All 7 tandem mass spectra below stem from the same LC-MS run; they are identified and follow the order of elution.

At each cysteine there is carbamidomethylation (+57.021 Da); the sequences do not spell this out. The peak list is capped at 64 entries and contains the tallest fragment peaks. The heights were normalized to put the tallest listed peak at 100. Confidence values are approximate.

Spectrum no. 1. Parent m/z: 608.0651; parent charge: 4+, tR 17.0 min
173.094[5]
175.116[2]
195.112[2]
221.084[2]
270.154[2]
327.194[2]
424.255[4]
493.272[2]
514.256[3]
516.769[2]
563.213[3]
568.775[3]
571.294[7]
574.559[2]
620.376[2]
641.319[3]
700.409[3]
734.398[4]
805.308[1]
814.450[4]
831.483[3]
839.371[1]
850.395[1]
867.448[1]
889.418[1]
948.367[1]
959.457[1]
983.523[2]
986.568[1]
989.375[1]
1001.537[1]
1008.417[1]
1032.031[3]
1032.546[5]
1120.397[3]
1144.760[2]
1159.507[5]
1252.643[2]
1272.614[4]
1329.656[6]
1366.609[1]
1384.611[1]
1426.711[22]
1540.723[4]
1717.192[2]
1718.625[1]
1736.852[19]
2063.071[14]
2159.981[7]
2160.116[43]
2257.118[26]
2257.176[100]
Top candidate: TAPPPTKPVNPGIQSATPDRNDR, 0.99
Annotated peaks:
173.094[5] <b_2>
175.116[2] <y_1>
195.112[2] <internal PP>
221.084[2] <none>
270.154[2] <b_3>
327.194[2] <none>
424.255[4] <internal PPTK>
493.272[2] <b_10-H2O^2+>
514.256[3] <y_14^3+>
516.769[2] <none>
563.213[3] <none>
568.775[3] <none>
571.294[7] <none>
574.559[2] <none>
620.376[2] <internal PPTKPV>
641.319[3] <none>
700.409[3] <none>
734.398[4] <b_15-H2O^2+>
805.308[1] <none>
814.450[4] <none>
831.483[3] <none>
839.371[1] <none>
850.395[1] <none>
867.448[1] <none>
889.418[1] <none>
948.367[1] <none>
959.457[1] <none>
983.523[2] <y_18^2+>
986.568[1] <b_10-NH3>
989.375[1] <none>
1001.537[1] <none>
1008.417[1] <none>
1032.031[3] <y_19^2+>
1032.546[5] <y_19^2+ iso1>
1120.397[3] <none>
1144.760[2] <none>
1159.507[5] <y_10>
1252.643[2] <none>
1272.614[4] <y_11>
1329.656[6] <y_12>
1366.609[1] <none>
1384.611[1] <none>
1426.711[22] <y_13>
1540.723[4] <y_14>
1717.192[2] <none>
1718.625[1] <none>
1736.852[19] <y_16>
2063.071[14] <y_19>
2159.981[7] <none>
2160.116[43] <y_20>
2257.118[26] <none>
2257.176[100] <y_21>

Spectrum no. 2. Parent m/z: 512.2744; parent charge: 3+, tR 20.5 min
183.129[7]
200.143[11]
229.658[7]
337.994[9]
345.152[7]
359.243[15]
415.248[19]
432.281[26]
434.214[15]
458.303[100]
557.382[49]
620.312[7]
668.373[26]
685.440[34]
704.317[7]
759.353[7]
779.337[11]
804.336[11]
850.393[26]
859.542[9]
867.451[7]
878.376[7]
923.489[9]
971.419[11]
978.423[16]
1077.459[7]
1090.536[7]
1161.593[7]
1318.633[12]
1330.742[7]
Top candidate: AKPSYSSEQVVLAR, 0.90
Annotated peaks:
183.129[7] <none>
200.143[11] <b_2>
229.658[7] <y_4^2+>
337.994[9] <none>
345.152[7] <none>
359.243[15] <y_3>
415.248[19] <none>
432.281[26] <none>
434.214[15] <none>
458.303[100] <y_4>
557.382[49] <y_5>
620.312[7] <none>
668.373[26] <y_12^2+>
685.440[34] <y_6>
704.317[7] <b_7-NH3>
759.353[7] <none>
779.337[11] <none>
804.336[11] <none>
850.393[26] <b_8>
859.542[9] <none>
867.451[7] <none>
878.376[7] <none>
923.489[9] <none>
971.419[11] <none>
978.423[16] <b_9>
1077.459[7] <none>
1090.536[7] <none>
1161.593[7] <none>
1318.633[12] <y_12-NH3>
1330.742[7] <none>

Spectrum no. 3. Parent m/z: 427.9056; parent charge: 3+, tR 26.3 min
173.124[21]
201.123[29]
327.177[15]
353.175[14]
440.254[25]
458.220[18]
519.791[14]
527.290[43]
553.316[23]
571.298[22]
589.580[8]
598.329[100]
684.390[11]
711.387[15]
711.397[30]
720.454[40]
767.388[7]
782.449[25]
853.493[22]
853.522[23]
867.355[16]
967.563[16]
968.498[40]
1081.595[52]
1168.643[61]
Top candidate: ISLDAALASGHVK, 0.99
Annotated peaks:
173.124[21] <a_2>
201.123[29] <b_2>
327.177[15] <none>
353.175[14] <none>
440.254[25] <y_4>
458.220[18] <none>
519.791[14] <none>
527.290[43] <y_5>
553.316[23] <b_6-H2O>
571.298[22] <b_6>
589.580[8] <none>
598.329[100] <y_6>
684.390[11] <b_7>
711.387[15] <none>
711.397[30] <y_7>
720.454[40] <none>
767.388[7] <none>
782.449[25] <y_8>
853.493[22] <y_9>
853.522[23] <none>
867.355[16] <none>
967.563[16] <none>
968.498[40] <y_10>
1081.595[52] <y_11>
1168.643[61] <y_12>

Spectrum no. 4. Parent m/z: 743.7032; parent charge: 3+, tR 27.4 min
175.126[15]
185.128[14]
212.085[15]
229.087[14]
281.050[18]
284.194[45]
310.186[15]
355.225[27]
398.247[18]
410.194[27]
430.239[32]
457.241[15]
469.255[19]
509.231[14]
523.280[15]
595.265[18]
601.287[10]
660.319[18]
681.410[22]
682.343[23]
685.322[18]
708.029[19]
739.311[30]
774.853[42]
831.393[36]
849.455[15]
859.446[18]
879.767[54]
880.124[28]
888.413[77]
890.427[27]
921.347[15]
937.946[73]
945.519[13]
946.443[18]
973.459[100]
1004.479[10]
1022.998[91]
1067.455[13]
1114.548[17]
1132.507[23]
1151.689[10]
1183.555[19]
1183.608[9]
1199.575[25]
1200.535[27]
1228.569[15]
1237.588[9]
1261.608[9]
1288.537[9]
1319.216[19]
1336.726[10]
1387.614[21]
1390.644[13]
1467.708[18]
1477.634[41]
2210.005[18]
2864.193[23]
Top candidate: ALVAVNLASEENYHNTLNEK, 0.99
Annotated peaks:
175.126[15] <none>
185.128[14] <b_2>
212.085[15] <none>
229.087[14] <none>
281.050[18] <none>
284.194[45] <b_3>
310.186[15] <none>
355.225[27] <b_4>
398.247[18] <none>
410.194[27] <none>
430.239[32] <none>
457.241[15] <none>
469.255[19] <none>
509.231[14] <none>
523.280[15] <none>
595.265[18] <none>
601.287[10] <none>
660.319[18] <none>
681.410[22] <b_7>
682.343[23] <none>
685.322[18] <none>
708.029[19] <none>
739.311[30] <y_12^2+>
774.853[42] <y_13^2+>
831.393[36] <y_14^2+>
849.455[15] <none>
859.446[18] <none>
879.767[54] <none>
880.124[28] <none>
888.413[77] <y_15^2+>
890.427[27] <none>
921.347[15] <none>
937.946[73] <y_16^2+>
945.519[13] <none>
946.443[18] <none>
973.459[100] <y_17^2+>
1004.479[10] <none>
1022.998[91] <y_18^2+>
1067.455[13] <none>
1114.548[17] <y_9-H2O>
1132.507[23] <y_9>
1151.689[10] <none>
1183.555[19] <none>
1183.608[9] <none>
1199.575[25] <none>
1200.535[27] <none>
1228.569[15] <none>
1237.588[9] <none>
1261.608[9] <y_10>
1288.537[9] <none>
1319.216[19] <none>
1336.726[10] <none>
1387.614[21] <none>
1390.644[13] <y_11>
1467.708[18] <none>
1477.634[41] <y_12>
2210.005[18] <none>
2864.193[23] <none>

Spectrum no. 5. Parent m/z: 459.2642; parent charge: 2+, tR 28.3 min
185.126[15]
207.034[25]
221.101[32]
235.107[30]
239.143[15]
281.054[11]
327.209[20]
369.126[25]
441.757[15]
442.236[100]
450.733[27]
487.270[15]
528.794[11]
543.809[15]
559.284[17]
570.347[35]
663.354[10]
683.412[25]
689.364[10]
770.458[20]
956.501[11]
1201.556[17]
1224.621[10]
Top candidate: FSIGAPLGR, 0.90
Annotated peaks:
185.126[15] <none>
207.034[25] <none>
221.101[32] <none>
235.107[30] <b_2>
239.143[15] <none>
281.054[11] <none>
327.209[20] <y_3-H2O>
369.126[25] <none>
441.757[15] <none>
442.236[100] <none>
450.733[27] <p-NH3^2+>
487.270[15] <none>
528.794[11] <none>
543.809[15] <none>
559.284[17] <none>
570.347[35] <y_6>
663.354[10] <none>
683.412[25] <y_7>
689.364[10] <none>
770.458[20] <y_8>
956.501[11] <none>
1201.556[17] <none>
1224.621[10] <none>

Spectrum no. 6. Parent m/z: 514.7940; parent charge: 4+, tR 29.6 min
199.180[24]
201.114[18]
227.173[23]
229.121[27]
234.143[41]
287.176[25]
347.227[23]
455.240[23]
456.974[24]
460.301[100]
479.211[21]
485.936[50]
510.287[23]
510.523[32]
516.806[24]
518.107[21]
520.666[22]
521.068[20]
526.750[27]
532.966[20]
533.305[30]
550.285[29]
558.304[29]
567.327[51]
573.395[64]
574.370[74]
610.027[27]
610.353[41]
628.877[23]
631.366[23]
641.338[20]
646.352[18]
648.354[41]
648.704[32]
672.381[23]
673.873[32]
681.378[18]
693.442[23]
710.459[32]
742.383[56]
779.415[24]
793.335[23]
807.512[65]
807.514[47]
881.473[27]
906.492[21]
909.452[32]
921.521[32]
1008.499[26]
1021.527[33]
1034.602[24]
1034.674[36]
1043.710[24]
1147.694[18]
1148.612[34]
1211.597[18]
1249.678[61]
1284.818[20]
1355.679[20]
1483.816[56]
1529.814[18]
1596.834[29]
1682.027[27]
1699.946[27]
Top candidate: LDKWQTHLINPHIILSK, 0.99
Annotated peaks:
199.180[24] <internal LI-CO>
201.114[18] <none>
227.173[23] <internal LI>
229.121[27] <b_2>
234.143[41] <y_2>
287.176[25] <none>
347.227[23] <y_3>
455.240[23] <b_7^2+>
456.974[24] <none>
460.301[100] <y_4>
479.211[21] <none>
485.936[50] <none>
510.287[23] <p-H2O^4+>
510.523[32] <p-NH3^4+>
516.806[24] <none>
518.107[21] <none>
520.666[22] <none>
521.068[20] <none>
526.750[27] <none>
532.966[20] <b_13^3+>
533.305[30] <b_13^3+ iso1>
550.285[29] <none>
558.304[29] <none>
567.327[51] <y_14^3+>
573.395[64] <y_5>
574.370[74] <y_10^2+>
610.027[27] <y_15^3+>
610.353[41] <y_15^3+ iso1>
628.877[23] <none>
631.366[23] <none>
641.338[20] <none>
646.352[18] <none>
648.354[41] <y_16^3+>
648.704[32] <none>
672.381[23] <none>
673.873[32] <b_11^2+>
681.378[18] <none>
693.442[23] <y_12^2+>
710.459[32] <y_6>
742.383[56] <b_12^2+>
779.415[24] <none>
793.335[23] <none>
807.512[65] <y_7>
807.514[47] <none>
881.473[27] <a_7>
906.492[21] <none>
909.452[32] <b_7>
921.521[32] <y_8>
1008.499[26] <none>
1021.527[33] <none>
1034.602[24] <y_9>
1034.674[36] <none>
1043.710[24] <none>
1147.694[18] <y_10>
1148.612[34] <none>
1211.597[18] <none>
1249.678[61] <b_10>
1284.818[20] <y_11>
1355.679[20] <none>
1483.816[56] <b_12>
1529.814[18] <none>
1596.834[29] <b_13>
1682.027[27] <none>
1699.946[27] <y_14>

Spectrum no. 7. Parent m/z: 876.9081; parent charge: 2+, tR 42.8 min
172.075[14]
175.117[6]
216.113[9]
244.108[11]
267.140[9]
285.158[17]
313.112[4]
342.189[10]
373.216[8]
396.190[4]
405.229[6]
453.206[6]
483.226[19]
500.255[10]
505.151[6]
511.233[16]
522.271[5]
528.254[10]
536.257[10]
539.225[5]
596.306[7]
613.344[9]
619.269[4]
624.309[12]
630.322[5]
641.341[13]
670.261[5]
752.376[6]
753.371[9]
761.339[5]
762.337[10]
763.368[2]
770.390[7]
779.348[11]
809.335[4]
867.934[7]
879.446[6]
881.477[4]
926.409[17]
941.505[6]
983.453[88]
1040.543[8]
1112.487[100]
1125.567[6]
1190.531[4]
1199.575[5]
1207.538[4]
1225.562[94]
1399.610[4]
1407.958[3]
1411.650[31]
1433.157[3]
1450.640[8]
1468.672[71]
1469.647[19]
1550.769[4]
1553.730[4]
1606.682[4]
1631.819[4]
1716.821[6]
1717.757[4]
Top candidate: NGLGWLEGFNEMMVR, 0.99
Annotated peaks:
172.075[14] <b_2>
175.117[6] <y_1>
216.113[9] <internal GW-CO>
244.108[11] <internal GW>
267.140[9] <b_3-H2O>
285.158[17] <b_3>
313.112[4] <none>
342.189[10] <b_4>
373.216[8] <none>
396.190[4] <none>
405.229[6] <y_3>
453.206[6] <none>
483.226[19] <y_8-H2O^2+>
500.255[10] <a_5>
505.151[6] <none>
511.233[16] <b_5-NH3>
522.271[5] <none>
528.254[10] <b_5>
536.257[10] <y_4>
539.225[5] <none>
596.306[7] <none>
613.344[9] <a_6>
619.269[4] <none>
624.309[12] <b_6-NH3>
630.322[5] <none>
641.341[13] <b_6>
670.261[5] <none>
752.376[6] <b_7-H2O>
753.371[9] <b_7-NH3>
761.339[5] <y_6-H2O>
762.337[10] <y_6-NH3>
763.368[2] <none>
770.390[7] <b_7>
779.348[11] <y_6>
809.335[4] <none>
867.934[7] <p-H2O^2+>
879.446[6] <none>
881.477[4] <none>
926.409[17] <y_7>
941.505[6] <none>
983.453[88] <y_8>
1040.543[8] <none>
1112.487[100] <y_9>
1125.567[6] <none>
1190.531[4] <none>
1199.575[5] <b_11-H2O>
1207.538[4] <y_10-H2O>
1225.562[94] <y_10>
1399.610[4] <none>
1407.958[3] <none>
1411.650[31] <y_11>
1433.157[3] <none>
1450.640[8] <y_12-H2O>
1468.672[71] <y_12>
1469.647[19] <none>
1550.769[4] <none>
1553.730[4] <none>
1606.682[4] <none>
1631.819[4] <none>
1716.821[6] <none>
1717.757[4] <none>

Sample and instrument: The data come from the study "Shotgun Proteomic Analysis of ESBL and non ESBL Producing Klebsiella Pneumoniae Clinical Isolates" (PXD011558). The sample analysed here came from Klebsiella pneumoniae subsp. pneumoniae KP5-1. Proteolytic enzyme: trypsin. Instrument for these spectra: TripleTOF 5600.